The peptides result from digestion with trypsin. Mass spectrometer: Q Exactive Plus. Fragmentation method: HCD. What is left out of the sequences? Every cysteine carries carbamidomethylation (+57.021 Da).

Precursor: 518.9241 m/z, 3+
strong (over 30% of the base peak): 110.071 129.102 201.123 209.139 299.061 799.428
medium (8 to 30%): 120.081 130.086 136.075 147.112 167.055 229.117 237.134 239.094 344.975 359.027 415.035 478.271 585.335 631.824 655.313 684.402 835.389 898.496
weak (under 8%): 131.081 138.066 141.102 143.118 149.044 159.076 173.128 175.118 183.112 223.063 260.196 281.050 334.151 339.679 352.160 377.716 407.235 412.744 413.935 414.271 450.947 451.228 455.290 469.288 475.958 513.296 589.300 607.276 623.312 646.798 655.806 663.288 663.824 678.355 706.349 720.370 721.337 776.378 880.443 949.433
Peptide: DLARSYENQAM(ox)LK, probability 0.99
Modified residues: oxidation on M11
Calculated mass: 1553.7508 Da
Cleavages seen: 8 of 12
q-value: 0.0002
Order not fixed by the main ion series: D1-L2, A3-Y6
Peaks accounted for: y1 (147.11); y2 (260.20); y3 (407.24); y4 (478.27); y6 (720.37); y11++ (663.82); b2 (229.12); b6 (706.35); b7 (835.39); b8 (949.43); y1-H2O (129.10); y1-NH3 (130.09); y4-CH4SO (414.27); y5-NH3 (589.30); y11-CH4SO++ (631.82); y11-NH3++ (655.31); a2 (201.12); a6 (678.36); immonium Y (136.08)
Likely also present: HVDVPELAR (2+, m/z 518.28): y1 (175.12); b2 (237.13); b3 (352.16); b4 (451.23); y5 (585.34); y6 (684.40); y7 (799.43); y8 (898.50)